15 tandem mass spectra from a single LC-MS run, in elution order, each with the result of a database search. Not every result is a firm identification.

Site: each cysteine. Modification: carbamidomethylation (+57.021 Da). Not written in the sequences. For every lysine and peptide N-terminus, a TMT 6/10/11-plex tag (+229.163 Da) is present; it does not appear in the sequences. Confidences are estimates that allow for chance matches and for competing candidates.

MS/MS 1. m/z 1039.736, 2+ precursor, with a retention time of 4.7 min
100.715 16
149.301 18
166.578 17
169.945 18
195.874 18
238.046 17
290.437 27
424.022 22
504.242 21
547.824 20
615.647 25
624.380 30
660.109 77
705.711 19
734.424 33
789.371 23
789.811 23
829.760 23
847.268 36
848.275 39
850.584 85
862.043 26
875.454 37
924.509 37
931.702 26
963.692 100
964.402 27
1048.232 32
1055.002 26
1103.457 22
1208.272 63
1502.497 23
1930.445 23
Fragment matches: none
Potential peptides: unidentified

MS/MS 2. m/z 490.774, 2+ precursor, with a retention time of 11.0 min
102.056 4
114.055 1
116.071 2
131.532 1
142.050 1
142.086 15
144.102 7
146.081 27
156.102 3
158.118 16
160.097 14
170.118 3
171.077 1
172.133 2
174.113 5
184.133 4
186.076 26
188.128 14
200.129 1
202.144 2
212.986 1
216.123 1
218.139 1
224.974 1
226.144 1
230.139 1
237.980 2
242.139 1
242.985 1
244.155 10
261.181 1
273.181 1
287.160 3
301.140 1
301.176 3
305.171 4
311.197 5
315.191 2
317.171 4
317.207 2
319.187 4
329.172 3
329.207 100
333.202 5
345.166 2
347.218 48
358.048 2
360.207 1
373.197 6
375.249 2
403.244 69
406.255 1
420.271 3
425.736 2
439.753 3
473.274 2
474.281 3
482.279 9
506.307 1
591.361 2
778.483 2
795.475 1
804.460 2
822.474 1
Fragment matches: none
Potential peptides: unassigned

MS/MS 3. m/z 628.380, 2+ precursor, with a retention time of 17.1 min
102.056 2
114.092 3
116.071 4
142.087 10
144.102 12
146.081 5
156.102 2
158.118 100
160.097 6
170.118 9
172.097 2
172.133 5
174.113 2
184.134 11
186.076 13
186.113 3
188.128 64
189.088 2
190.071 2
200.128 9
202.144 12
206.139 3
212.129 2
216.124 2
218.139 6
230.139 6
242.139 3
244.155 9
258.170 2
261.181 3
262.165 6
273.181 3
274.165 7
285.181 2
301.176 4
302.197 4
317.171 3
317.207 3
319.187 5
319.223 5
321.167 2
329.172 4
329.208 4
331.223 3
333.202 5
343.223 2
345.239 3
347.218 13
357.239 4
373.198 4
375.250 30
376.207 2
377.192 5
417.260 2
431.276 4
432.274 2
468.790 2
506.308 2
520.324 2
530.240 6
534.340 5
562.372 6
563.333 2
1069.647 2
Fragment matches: none
Potential peptides: no reliable match

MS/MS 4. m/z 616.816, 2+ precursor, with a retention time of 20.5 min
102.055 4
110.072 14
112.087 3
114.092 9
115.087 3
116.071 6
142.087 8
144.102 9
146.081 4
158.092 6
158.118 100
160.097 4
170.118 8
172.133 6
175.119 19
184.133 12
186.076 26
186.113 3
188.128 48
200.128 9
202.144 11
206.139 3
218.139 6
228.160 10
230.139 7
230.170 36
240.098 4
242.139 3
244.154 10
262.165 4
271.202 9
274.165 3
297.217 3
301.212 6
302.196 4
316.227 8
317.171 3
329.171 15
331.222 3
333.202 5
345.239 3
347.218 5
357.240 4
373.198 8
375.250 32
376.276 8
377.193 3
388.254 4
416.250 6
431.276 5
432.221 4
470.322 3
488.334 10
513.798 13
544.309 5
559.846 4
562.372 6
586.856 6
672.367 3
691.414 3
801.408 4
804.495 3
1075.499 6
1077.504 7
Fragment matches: none
Potential peptides: unknown

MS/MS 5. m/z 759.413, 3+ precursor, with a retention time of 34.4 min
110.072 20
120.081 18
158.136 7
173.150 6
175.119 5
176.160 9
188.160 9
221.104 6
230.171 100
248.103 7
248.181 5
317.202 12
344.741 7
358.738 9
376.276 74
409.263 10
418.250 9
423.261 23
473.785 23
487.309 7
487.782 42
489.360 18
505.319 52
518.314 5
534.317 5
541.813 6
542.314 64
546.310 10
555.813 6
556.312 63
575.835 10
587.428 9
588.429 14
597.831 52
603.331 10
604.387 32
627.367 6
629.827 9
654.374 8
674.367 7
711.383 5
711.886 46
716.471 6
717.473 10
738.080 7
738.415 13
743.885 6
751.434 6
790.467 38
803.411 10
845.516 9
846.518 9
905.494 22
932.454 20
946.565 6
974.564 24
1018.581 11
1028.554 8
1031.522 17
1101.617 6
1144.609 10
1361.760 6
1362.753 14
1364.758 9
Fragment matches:
376.276: y1
505.319: y2
604.387: y3
790.467: y4
905.494: y5
1018.581: y6
587.428: b1
716.471: b2
358.738: b2^2
845.516: b3
423.261: b3^2
974.564: b4
487.782: b4^2
556.312: b5^2
629.827: b6^2
743.885: b8^2
487.309: y2-H2O
1101.617: y7-CH4SO
946.565: a4
738.080: precursor-CH4SO^3
110.072: Imm-H
230.171: whole tag
738.415: precursor-CH4SO^3 13C
846.518: b3 13C
Potential peptides:
* KEEEHM(ox)IDWVEK	99%

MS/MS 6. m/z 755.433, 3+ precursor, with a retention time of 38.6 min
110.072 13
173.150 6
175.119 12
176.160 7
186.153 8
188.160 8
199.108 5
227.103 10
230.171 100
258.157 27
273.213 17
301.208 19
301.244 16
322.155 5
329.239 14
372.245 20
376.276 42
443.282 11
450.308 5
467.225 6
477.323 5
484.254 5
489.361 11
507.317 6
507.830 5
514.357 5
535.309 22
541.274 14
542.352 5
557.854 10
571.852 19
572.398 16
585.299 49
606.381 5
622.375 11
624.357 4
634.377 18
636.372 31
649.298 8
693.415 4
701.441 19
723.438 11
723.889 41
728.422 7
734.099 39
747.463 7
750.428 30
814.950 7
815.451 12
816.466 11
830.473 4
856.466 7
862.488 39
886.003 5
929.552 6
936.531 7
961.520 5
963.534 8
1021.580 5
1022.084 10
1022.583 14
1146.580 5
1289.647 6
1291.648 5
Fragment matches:
376.276: y1
489.361: y2
329.239: b1
443.282: b2
542.352: b3
450.308: b4^2
571.852: b6^2
636.372: b7^2
750.428: b9^2
814.950: b10^2
572.398: y3-CH4SO
701.441: y4-CH4SO
816.466: y5-CH4SO
929.552: y6-CH4SO
301.244: a1
514.357: a3
734.099: precursor-CH4SO^3
230.171: whole tag
815.451: b10^2 13C
Potential peptides:
* VNVKNEEIDEM(ox)IK	98%

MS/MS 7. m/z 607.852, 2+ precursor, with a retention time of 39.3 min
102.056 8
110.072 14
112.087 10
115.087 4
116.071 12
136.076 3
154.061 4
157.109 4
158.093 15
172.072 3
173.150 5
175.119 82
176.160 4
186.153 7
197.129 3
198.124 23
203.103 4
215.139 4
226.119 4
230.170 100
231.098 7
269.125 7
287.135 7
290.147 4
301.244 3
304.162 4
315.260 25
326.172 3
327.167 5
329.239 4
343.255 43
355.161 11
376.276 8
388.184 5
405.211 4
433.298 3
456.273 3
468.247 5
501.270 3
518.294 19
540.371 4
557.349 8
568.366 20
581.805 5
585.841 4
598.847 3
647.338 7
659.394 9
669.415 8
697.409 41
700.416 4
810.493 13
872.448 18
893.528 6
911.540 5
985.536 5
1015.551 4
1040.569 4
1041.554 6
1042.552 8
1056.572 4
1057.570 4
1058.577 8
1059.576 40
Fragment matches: none
Potential peptides: no confident match

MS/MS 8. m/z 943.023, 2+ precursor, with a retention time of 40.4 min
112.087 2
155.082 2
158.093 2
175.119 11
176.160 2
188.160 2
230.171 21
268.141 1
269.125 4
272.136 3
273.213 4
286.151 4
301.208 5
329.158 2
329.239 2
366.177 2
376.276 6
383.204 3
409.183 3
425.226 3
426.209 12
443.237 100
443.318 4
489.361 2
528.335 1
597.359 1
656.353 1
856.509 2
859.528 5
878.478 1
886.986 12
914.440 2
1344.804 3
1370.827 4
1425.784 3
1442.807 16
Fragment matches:
175.119: y1
443.237: y4
329.239: b1
856.509: b5
1442.807: b11
158.093: y1-NH3
272.136: y2-NH3
329.158: y3-NH3
425.226: y4-H2O
426.209: y4-NH3
597.359: b3-NH3
1425.784: b11-NH3
155.082: int(PG)
268.141: int(RE-H2O)
269.125: int(PGN)
286.151: int(RE)
112.087: Imm-R-NH3
230.171: whole tag
Potential peptides:
* VRELESTIAVDPGNR	90%

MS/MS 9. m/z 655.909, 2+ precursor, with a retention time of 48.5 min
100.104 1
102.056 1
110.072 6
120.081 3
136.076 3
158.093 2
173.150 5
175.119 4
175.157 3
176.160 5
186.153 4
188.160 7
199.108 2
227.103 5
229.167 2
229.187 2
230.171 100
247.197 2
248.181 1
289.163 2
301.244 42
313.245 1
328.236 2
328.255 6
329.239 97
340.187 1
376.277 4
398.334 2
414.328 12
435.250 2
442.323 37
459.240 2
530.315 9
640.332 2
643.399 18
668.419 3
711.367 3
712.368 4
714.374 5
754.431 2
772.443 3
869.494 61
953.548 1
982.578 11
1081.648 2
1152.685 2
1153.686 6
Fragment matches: none
Potential peptides: not identified

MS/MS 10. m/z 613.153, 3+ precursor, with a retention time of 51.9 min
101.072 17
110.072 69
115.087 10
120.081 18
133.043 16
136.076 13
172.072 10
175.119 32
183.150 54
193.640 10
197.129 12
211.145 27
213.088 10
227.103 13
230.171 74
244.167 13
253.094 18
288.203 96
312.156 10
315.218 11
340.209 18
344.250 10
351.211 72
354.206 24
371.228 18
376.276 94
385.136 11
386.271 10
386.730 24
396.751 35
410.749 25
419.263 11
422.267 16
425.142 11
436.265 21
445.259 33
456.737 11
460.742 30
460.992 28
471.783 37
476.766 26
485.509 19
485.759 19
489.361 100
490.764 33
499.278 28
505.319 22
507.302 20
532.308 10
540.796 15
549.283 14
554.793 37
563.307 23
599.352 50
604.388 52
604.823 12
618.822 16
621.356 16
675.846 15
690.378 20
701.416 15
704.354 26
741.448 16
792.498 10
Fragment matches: none
Potential peptides: unassigned

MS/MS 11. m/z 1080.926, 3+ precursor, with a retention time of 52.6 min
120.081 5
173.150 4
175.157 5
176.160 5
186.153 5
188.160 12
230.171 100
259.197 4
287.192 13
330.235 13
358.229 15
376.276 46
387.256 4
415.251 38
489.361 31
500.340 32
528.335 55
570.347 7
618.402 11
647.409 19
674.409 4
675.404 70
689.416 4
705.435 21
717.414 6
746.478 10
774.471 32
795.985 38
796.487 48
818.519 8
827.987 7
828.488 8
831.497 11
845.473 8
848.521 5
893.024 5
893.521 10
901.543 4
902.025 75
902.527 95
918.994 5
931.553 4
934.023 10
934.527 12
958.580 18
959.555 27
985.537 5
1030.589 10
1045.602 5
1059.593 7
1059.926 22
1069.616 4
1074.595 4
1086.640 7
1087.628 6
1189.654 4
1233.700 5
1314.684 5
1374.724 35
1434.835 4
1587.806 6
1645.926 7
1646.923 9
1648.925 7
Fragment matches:
376.276: y1
489.361: y2
618.402: y3
705.435: y4
818.519: y5
827.987: y10^2
934.023: y12^2
287.192: b1
358.229: b2
415.251: b3
528.335: b4
675.404: b5
774.471: b6
831.497: b7
959.555: b8
1030.589: b9
1374.724: b13
958.580: y7-CH4SO
1086.640: y8-CH4SO
1233.700: y9-CH4SO
795.985: y10-CH4SO^2
902.025: y12-CH4SO^2
259.197: a1
330.235: a2
387.256: a3
500.340: a4
647.409: a5
746.478: a6
931.553: a8
1059.593: precursor-CH4SO^3
570.347: int(PDK)
717.414: int(PDKF)
845.473: int(PDKFQ)
120.081: Imm-F
230.171: whole tag
796.487: y10-CH4SO^2 13C
828.488: y10^2 13C
902.527: y12-CH4SO^2 13C
934.527: y12^2 13C
1059.926: precursor-CH4SO^3 13C
Potential peptides:
* GAGLFVGQAGTADPDKFQGM(ox)ISELK	99%

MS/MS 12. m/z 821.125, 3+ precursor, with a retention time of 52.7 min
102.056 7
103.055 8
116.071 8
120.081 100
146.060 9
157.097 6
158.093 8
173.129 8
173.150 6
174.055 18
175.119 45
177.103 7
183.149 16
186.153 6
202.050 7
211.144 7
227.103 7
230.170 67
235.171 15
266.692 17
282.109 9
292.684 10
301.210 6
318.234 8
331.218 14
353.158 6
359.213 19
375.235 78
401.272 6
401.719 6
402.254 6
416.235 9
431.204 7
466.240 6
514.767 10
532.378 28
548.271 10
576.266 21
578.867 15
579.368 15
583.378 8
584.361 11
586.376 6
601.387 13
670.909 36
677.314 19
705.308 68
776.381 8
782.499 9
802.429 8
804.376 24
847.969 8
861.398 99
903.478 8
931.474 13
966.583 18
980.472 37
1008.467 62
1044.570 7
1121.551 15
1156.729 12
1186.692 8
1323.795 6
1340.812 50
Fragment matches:
175.119: y1
375.235: y3
1156.729: y8
578.867: y8^2
1340.812: y10
670.909: y10^2
359.213: b1
416.235: b2
576.266: b3
705.308: b4
804.376: b5
861.398: b6
1008.467: b7
1121.551: b8
158.093: y1-NH3
1323.795: y10-NH3
331.218: a1
548.271: a3
677.314: a4
776.381: a5
980.472: a7
157.097: int(VG)
183.149: int(IP-CO)
211.144: int(IP)
586.376: int(KLD)
782.499: int(PVKLD)
102.056: Imm-E
120.081: Imm-F
230.170: whole tag
579.368: y8^2 13C
Potential peptides:
* EGCEVGFIPSPVKLDSLR	99%

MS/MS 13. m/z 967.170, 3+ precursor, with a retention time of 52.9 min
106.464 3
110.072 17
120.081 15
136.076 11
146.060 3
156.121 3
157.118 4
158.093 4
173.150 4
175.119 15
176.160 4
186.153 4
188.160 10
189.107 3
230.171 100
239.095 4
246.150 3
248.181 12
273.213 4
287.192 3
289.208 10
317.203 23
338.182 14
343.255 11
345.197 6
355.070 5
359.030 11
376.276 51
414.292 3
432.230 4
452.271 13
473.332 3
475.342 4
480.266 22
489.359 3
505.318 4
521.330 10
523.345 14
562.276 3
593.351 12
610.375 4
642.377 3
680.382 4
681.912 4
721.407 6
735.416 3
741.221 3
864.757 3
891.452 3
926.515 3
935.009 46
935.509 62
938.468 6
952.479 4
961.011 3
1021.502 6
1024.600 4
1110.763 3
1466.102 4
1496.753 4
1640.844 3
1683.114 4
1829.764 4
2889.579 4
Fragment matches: none
Potential peptides: none found

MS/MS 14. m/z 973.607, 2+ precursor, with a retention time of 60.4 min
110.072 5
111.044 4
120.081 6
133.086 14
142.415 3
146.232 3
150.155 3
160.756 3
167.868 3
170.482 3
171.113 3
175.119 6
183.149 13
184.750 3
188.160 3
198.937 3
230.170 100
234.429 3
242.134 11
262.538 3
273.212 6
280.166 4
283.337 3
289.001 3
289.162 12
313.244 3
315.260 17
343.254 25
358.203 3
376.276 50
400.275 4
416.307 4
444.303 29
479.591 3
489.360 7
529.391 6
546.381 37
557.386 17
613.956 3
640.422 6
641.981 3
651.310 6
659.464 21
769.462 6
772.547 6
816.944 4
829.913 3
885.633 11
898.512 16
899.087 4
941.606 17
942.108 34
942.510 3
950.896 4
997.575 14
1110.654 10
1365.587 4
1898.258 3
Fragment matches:
376.276: y1
489.360: y2
546.381: y3
659.464: y4
772.547: y5
885.633: y6
343.254: b1
444.303: b2
557.386: b3
640.422: b4-CH4SO
769.462: b5-CH4SO
898.512: b6-CH4SO
997.575: b7-CH4SO
1110.654: b8-CH4SO
315.260: a1
416.307: a2
529.391: a3
941.606: precursor-CH4SO^2
230.170: whole tag
942.108: precursor-CH4SO^2 13C
Potential peptides:
* LTLM(ox)EEVLLLGLK	98%

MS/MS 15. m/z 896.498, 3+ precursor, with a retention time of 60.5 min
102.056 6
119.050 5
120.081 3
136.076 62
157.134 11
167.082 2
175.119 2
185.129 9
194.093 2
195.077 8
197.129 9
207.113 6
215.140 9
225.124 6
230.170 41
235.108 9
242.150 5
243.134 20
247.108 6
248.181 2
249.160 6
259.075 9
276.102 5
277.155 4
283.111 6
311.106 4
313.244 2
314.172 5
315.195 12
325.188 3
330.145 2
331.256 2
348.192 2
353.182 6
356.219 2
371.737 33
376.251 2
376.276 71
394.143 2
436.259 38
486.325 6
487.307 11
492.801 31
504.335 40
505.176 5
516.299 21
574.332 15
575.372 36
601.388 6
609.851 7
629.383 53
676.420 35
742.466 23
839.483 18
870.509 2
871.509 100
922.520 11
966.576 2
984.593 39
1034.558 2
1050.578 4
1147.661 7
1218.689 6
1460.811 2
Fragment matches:
376.276: y1
504.335: y2
575.372: y3
676.420: y4
839.483: y5
516.299: b3
629.383: b4
742.466: b5
871.509: b6
984.593: b7
1147.661: b8
1218.689: b9
1460.811: b11
486.325: y2-H2O
487.307: y2-NH3
922.520: y6-CH4SO
1050.578: y7-CH4SO
966.576: b7-H2O
601.388: a4
157.134: int(AL-CO)
185.129: int(AL)
207.113: int(YA-CO)
215.140: int(LE-CO)
225.124: int(LE-H2O)
235.108: int(YA)
242.150: int(QL)
243.134: int(LE)
249.160: int(IY-CO)
276.102: int(QM(ox))
277.155: int(IY)
283.111: int(M(ox)Y-CO)
311.106: int(M(ox)Y)
314.172: int(ALE)
348.192: int(IYA)
356.219: int(LLE)
102.056: Imm-E
136.076: Imm-Y
230.170: whole tag
Potential peptides:
* GTQLLEIYALEIQM(ox)YTAQK	99%

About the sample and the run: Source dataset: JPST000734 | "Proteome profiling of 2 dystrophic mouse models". Sample organism: Mus musculus. Conditions of this sample: strain: C57BL/6 background; material: tibialis anterior muscle; health: mixed: healthy and Duchenne muscular dystrophy models; time: 16 weeks of age; multiplexed genotypes: wild type, mdx, mdx52 (3 mice each); fraction: IEF fraction 54. Protein digestion was performed with trypsin. MS instrument: Q Exactive | fragmentation: HCD.